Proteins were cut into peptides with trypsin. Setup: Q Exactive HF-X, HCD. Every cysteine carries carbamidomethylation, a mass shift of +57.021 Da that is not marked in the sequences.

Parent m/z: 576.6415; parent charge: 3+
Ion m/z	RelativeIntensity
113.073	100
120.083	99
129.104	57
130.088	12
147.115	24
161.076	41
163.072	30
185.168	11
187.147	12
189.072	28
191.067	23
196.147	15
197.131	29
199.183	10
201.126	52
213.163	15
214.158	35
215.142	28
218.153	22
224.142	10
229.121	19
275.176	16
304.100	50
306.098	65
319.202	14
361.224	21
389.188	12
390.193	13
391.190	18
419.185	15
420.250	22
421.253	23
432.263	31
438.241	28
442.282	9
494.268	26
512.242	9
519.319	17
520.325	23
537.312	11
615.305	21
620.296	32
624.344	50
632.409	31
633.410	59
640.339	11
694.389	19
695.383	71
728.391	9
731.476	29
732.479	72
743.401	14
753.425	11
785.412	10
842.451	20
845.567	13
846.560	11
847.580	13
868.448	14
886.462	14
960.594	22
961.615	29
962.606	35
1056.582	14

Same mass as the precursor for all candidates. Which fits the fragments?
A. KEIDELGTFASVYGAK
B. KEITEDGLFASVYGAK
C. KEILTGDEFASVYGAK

A, sequence KEIDELGTFASVYGAK.

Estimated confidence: 0.99
Peaks accounted for: 120.083 = immonium F, 695.383 = y7, 129.104 = y1-H2O, 201.126 = y2-NH3, 624.344 = y6, 438.241 = y4, 147.115 = y1, 218.153 = y2, 615.305 = b5, 842.451 = y8, 275.176 = y3, 868.448 = b8-H2O, 886.462 = b8, 130.088 = y1-NH3, 537.312 = y5, 785.412 = b7, 728.391 = b6